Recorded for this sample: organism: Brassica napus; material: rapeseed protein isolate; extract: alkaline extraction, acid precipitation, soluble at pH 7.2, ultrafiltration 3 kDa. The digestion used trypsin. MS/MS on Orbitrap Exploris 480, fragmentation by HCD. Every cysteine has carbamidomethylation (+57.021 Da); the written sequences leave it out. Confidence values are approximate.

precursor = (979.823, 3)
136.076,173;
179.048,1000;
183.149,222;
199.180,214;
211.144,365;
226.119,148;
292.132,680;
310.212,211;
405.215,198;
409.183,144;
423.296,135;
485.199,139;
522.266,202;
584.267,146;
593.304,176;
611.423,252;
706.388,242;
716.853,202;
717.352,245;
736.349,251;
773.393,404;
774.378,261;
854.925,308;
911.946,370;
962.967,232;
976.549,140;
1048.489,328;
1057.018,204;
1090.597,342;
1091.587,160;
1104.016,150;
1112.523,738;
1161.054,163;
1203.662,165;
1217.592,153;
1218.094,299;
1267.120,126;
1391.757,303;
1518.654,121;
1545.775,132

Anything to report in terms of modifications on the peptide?
No, none.

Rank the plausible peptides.
  HGDVIAITAGSSHWIYNTGDQPLVIIC	99%

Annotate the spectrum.
Imm-Y 136.076 | y1 179.048 | internal-PL-CO 183.149 | internal-PL 211.144 | internal-QP 226.119 | y2 292.132 | internal-PLV 310.212 | y3 405.215 | b4 409.183 | internal-PLVI 423.296 | b5 522.266 | b6 593.304 | b7 706.388 | b14^2+ 716.853 | b14^2+ iso1 717.352 | b15^2+ 773.393 | b16^2+ 854.925 | b17^2+ 911.946 | b20^2+ 1048.489 | y19-H2O^2+ 1057.018 | b21-NH3^2+ 1104.016 | b21^2+ 1112.523 | b22^2+ 1161.054 | b23^2+ 1217.592 | b23^2+ iso1 1218.094 | b24^2+ 1267.120 | b15 1545.775